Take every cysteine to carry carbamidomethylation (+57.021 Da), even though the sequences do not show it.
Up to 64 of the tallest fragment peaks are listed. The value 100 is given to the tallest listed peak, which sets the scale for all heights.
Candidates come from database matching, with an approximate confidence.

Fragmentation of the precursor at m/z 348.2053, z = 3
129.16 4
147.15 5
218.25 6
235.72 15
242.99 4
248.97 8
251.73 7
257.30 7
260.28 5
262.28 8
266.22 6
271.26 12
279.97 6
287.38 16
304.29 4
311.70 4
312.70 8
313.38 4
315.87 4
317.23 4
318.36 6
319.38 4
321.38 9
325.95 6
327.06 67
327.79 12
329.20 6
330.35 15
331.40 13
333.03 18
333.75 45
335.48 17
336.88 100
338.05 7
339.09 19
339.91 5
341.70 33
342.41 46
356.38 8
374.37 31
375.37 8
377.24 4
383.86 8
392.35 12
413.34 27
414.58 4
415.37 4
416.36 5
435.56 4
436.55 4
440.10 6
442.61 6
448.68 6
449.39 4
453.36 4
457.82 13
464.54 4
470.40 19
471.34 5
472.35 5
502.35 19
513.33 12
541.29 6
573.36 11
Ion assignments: 147.15 [y1 +K], 260.28 [y2 +L], 374.37 [y3 +N], 502.35 [y4 +Q], 573.36 [y5 +A], 287.38 [y5^2+], 457.82 [y8^2+ +NIN], 470.40 [b4], 235.72 [b4^2+], 541.29 [b5 +A], 271.26 [b5^2+], 335.48 [b6^2+ +Q], 392.35 [b7^2+ +N], 342.41 [parent-H2O^3+], 375.37 [y3 M+1], 471.34 [b4 M+1]
Call: KNINAQNLK (99%)
PTMs: none; Molecular formula: C44H79N15O14; Explained intensity: 30%; Bonds covered: 6 of 8; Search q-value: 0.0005; Observed mass: 1041.594 Da

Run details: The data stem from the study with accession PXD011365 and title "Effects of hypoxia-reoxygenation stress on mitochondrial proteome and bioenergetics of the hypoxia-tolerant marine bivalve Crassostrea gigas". Source species: Magallana gigas. Sample details: material: gill mitochondria; extract: phosphoprotein-enriched mitochondrial proteins. Proteins were digested with trypsin. Fragment m/z values are accurate only to about 0.5.